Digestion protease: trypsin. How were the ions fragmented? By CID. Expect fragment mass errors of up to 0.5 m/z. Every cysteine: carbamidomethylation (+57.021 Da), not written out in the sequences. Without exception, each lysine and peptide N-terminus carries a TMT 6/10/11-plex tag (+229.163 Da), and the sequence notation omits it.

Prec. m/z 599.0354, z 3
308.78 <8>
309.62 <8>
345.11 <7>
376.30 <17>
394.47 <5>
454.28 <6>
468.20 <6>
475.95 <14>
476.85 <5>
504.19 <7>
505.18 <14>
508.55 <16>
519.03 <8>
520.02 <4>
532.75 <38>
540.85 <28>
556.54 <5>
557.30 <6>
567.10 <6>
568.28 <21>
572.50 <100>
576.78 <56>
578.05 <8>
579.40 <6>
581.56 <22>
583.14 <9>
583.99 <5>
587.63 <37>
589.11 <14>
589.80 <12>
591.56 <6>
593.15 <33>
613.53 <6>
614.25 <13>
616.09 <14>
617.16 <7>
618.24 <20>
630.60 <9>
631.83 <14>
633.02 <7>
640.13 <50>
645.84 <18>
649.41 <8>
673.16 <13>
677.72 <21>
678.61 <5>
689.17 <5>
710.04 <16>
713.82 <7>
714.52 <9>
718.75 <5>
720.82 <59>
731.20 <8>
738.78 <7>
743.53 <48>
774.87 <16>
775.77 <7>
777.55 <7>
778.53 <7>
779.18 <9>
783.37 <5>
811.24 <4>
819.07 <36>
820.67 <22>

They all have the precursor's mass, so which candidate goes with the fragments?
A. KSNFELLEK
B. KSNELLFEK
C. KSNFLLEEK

(A)

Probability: 99%
Peaks accounted for:
b5++: 532.75
parent-H2O+++: 593.15
y3+: 618.24
b7++: 645.84
y1+: 376.30
y2+: 505.18
b6++: 589.80